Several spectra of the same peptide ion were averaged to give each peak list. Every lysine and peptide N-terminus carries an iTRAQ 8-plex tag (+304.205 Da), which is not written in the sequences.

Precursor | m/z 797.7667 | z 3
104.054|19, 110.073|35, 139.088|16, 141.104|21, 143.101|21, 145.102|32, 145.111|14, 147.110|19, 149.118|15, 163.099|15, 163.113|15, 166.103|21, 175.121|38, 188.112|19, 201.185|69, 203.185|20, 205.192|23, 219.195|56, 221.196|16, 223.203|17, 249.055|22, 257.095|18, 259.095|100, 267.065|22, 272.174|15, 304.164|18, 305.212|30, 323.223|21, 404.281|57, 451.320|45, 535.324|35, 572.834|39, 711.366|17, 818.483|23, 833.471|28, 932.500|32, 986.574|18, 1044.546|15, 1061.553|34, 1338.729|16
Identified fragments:
m/z 404.28: b1+
m/z 175.12: y1+
m/z 535.32: b2+
m/z 1061.55: y10+
m/z 932.50: y9+
m/z 305.21: cleaved tag
m/z 818.48: b5+
m/z 104.05: immonium M
m/z 986.57: b7-H2O+
m/z 272.17: y2+
Peptide candidates: {"VMPSVVSINVEGSTTVNTPR": "probable, 90%"}
Mods: only the fixed ones
Calculated monoisotopic mass: 2390.2782 Da
Species: Escherichia coli

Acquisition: The sample was taken from Escherichia coli. MS/MS fragmentation: HCD.